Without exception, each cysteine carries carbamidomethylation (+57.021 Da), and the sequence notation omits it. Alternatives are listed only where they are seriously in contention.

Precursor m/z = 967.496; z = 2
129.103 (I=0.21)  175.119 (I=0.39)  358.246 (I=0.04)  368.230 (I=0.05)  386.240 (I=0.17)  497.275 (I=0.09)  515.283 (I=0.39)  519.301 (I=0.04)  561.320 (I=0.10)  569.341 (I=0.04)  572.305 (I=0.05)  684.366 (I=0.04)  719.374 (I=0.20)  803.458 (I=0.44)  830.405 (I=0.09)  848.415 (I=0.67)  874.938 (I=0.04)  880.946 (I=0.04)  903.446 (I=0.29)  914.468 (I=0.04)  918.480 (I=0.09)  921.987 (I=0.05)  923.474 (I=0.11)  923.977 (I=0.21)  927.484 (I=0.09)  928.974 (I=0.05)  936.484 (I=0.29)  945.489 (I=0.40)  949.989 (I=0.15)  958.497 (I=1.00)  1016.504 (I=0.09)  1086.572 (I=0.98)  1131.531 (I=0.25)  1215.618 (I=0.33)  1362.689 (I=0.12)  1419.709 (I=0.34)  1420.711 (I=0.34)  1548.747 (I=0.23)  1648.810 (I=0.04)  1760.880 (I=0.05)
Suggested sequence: KGTVEGFEPADNKCLLR
Probability correct: 99%
Lower-ranked matches: nothing close
Chemical formula: C83H136N24O27S
Calculated monoisotopic mass: 1932.9727 Da
Explained intensity: 78%
Source protein: Signal recognition particle 14 kDa protein (SRP14, P37108)
Residues: 43-59
Species: Homo sapiens
Order not shown by the fragments: T3-V4, P9-A10, N12-K13, C14-L16
Peak annotations: 958.50 prec-H2O++, 1086.57 y9, 848.42 b8, 803.46 y6, 515.28 b5, 175.12 y1, 1420.71 y12 iso1, 1419.71 y12, 1215.62 y10, 903.45 y16++, 1131.53 b11, 1548.75 y13, 719.37 b7, 386.24 b4, 1362.69 y11, 561.32 y4, 830.41 b8-H2O, 1016.50 b10, 497.28 b5-H2O, 918.48 y7, 572.31 b6, 368.23 b4-H2O, 874.94 y15++, 358.25 a4

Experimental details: The analysed material came from Homo sapiens. Sample conditions: strain: K562; material: cytoplasmic fraction; extract: total protein; method: nanoLC-MS/MS Q Exactive Plus, data-dependent. The protease here was trypsin. MS/MS fragmentation: HCD.